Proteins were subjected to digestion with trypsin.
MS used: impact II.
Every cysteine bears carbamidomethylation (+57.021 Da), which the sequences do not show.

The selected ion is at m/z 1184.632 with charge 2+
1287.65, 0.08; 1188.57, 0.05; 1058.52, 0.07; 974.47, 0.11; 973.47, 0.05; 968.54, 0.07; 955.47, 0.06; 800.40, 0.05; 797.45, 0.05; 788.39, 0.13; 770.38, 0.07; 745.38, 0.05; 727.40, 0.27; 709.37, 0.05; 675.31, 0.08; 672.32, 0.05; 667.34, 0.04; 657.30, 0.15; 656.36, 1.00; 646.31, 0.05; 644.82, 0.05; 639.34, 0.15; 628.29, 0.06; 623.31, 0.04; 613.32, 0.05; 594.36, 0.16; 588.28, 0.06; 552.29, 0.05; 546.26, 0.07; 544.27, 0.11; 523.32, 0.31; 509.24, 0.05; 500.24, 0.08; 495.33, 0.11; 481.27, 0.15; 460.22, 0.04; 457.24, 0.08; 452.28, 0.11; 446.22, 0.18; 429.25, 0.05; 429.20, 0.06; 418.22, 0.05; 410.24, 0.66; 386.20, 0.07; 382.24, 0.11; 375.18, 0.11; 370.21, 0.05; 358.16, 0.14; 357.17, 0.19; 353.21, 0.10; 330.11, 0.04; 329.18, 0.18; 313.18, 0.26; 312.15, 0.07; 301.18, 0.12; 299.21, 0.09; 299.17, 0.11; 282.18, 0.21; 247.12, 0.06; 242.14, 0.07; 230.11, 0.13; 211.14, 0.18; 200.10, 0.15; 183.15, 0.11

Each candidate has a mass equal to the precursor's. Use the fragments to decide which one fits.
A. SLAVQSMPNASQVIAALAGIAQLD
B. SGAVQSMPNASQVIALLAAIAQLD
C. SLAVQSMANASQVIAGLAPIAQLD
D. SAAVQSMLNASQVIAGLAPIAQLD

Option D: SAAVQSMLNASQVIAGLAPIAQLD.

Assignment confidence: confident
What each peak is:
int PI 211.14
b3 230.11
int LAP 282.18
int AVQ 299.17
int IAQ 313.18
b4 329.18
y3-H2O 357.17
y3-NH3 358.16
int AAVQ 370.21
y3 375.18
int AVQS 386.20
int PIAQ 410.24
y4-NH3 429.20
y4 446.22
b5 457.24
int QSML 460.22
int PIAQL 523.32
b6 544.27
y6-NH3 639.34
y6 656.36
b7-H2O 657.30
b7 675.31
y7 727.40
b8-H2O 770.38
b8 788.39
b10-H2O 955.47
y10 968.54
b10 973.47
b12 1188.57
b13 1287.65